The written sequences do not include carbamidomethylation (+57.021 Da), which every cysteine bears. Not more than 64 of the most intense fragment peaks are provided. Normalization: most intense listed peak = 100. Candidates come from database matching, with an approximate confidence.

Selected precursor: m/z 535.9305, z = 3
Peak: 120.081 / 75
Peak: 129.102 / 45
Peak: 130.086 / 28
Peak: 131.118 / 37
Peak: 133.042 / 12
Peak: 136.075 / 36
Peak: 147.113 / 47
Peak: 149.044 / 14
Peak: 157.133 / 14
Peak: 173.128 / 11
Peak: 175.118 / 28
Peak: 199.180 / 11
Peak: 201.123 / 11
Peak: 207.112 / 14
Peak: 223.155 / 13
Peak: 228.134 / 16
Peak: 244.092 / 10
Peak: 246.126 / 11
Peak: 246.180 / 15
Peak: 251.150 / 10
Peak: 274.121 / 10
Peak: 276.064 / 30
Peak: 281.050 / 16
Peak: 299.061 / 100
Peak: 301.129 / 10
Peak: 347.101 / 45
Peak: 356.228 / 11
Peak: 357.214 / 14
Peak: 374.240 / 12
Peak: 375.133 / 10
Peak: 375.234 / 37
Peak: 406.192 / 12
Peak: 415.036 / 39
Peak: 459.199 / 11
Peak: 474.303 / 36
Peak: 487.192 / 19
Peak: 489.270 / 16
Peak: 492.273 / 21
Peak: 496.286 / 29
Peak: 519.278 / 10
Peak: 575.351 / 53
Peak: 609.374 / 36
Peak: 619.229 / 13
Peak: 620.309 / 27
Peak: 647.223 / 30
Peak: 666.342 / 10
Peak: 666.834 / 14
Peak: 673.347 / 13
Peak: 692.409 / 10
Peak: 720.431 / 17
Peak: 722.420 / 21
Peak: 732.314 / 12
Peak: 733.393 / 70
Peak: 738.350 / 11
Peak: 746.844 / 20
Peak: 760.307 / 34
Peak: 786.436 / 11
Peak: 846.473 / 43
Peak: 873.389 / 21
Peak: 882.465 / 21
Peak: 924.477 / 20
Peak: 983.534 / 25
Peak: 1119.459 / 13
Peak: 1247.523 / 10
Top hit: ICDAYHIIMDQVK, near certain, 99%
Mods: only the fixed ones
Formula: C70H112N18O21S2
Monoisotopic mass: 1604.7691 Da
Precursor mass error: +0.4 ppm
Intensity explained: 41%
Neutral mass: 1604.770 Da
Residues whose order the peaks leave open: D3-Y5
Matched peaks:
y1-H2O 129.10
y1-NH3 130.09
imm C(cam) 133.04
imm Y 136.08
y1 147.11
a2 246.13
y2 246.18
b2 274.12
int CDA 347.10
y3-H2O 356.23
y3-NH3 357.21
y3 374.24
int MDQ 375.13
int DAYH 487.19
y4 489.27
y8 2+ 492.27
y5 620.31
y11 2+ 666.83
a6 732.31
y6 733.39
y12 2+ 746.84
b6 760.31
y7 846.47
b7 873.39
y8 983.53

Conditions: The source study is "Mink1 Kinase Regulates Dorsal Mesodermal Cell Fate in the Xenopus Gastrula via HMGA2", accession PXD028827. The material is from Xenopus tropicalis. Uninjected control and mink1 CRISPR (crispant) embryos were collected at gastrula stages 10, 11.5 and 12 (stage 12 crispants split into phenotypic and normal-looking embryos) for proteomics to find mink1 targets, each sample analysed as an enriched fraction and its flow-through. The sample: material: whole embryo lysate, soluble fraction; genotype: mink1 crispant; treatment: Cas9 with mink1 sgRNA injection; time: stage 12. Data were collected on LTQ Orbitrap Elite.